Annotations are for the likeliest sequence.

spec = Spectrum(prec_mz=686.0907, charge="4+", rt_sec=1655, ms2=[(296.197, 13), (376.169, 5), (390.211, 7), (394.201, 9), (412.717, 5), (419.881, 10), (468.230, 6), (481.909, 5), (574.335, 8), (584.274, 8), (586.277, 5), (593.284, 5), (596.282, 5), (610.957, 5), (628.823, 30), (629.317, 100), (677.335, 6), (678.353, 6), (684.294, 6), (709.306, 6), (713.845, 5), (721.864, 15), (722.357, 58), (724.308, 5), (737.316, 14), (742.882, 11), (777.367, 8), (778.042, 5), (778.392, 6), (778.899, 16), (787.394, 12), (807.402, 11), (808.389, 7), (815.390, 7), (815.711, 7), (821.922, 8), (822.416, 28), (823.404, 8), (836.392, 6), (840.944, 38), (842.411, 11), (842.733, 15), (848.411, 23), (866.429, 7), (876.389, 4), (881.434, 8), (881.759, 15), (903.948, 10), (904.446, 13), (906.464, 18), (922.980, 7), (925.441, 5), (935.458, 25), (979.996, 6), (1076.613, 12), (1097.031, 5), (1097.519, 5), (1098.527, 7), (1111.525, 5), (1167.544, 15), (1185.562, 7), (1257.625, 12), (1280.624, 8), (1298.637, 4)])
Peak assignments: y3 at 390.211; y5 at 574.335; y11 at 1257.625; y11(2+) at 629.317; y11(3+) at 419.881; y12(2+) at 722.357; y12(3+) at 481.909; y13(2+) at 778.899; y14(2+) at 822.416; y15(2+) at 903.948; y18(2+) at 1097.031; y19(3+) at 777.367; y20(3+) at 815.390; y21(3+) at 848.411; y22(3+) at 881.434; b6 at 678.353; b7 at 807.402; b8 at 935.458; b8(2+) at 468.230; b9 at 1098.527; b10 at 1185.562; b10(2+) at 593.284; b11 at 1298.637; y12-17(2+) at 713.845; b10-18 at 1167.544; b10-18(2+) at 584.274; b11-18 at 1280.624; b19-17(2+) at 1111.525; internal PADREN[Deamidated] at 684.294; y15(2+) isotope at 904.446
Proposed sequence: VVVNHEEQYSIWPADREN[Deamidated]ALGWK
Reliability: 90%
Modified residues: deamidation on N18
Elemental formula: C124H181N33O38
Theoretical neutral mass: 2740.3245 Da
Error: +3.3 ppm
From protein: MbtH-like domain protein (MXAN_3118, Q1D7Q2)
Species: Myxococcus xanthus
Measured neutral mass: 2740.334 Da

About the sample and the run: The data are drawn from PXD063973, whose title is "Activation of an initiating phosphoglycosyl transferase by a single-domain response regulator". Material from Myxococcus xanthus DK 1622 was analysed. Sample details: strain: DK1622 background; material: cells. Proteins were proteolysed with trypsin. Instrument: Orbitrap Exploris 480 (fragmentation by HCD).